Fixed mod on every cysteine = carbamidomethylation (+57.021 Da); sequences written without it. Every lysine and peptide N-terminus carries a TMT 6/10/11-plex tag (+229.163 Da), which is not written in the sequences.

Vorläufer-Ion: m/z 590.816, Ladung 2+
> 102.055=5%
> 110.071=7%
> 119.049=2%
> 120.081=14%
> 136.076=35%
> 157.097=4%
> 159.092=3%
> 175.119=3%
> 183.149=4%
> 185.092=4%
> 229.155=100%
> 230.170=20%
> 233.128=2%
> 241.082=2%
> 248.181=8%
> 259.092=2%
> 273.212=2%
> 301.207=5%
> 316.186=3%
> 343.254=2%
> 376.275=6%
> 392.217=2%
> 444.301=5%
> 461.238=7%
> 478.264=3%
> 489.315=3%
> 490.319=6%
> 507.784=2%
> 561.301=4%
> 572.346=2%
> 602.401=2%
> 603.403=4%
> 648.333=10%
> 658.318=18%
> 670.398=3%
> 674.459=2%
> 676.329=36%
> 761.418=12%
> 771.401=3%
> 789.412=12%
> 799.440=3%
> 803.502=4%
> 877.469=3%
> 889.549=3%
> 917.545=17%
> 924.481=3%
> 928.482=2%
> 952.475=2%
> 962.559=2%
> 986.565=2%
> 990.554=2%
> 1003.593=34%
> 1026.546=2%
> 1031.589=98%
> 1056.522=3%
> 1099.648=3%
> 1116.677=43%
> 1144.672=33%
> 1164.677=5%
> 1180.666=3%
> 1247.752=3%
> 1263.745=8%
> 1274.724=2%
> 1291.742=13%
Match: ACQSIYPL 95%
PTMs: only the fixed ones; Formula: C50[13C]4H86N11[15N]O15S; Theoretical neutral mass: 1179.6161 Da; Backbone bonds with an ion: 5 of 7; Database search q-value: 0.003; From protein: Small ribosomal subunit protein eS1 (RPS3A, P61247); Residues: 200-207
Identified fragments: Imm-Y = 136.076, y2 = 229.155, intact tag = 230.170, a1 = 273.212, b1 = 301.207, y3 = 392.217, b2 = 461.238, a3 = 561.301, a4 = 648.333, b4-H2O = 658.318, b4 = 676.329, a5 = 761.418, b5-H2O = 771.401, b5 = 789.412, a6 = 924.481, b6 = 952.475

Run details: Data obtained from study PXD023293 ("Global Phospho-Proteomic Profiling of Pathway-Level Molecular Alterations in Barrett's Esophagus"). The sample originates from Homo sapiens. Sample details: material: esophageal biopsy; multiplexed: Barrett's esophagus, paired adjacent normal and non-Barrett's control biopsies. Protease for the digest: trypsin. Instrument used: Q Exactive HF-X. The software merged each recognised isotope cluster into one peak at charge 1.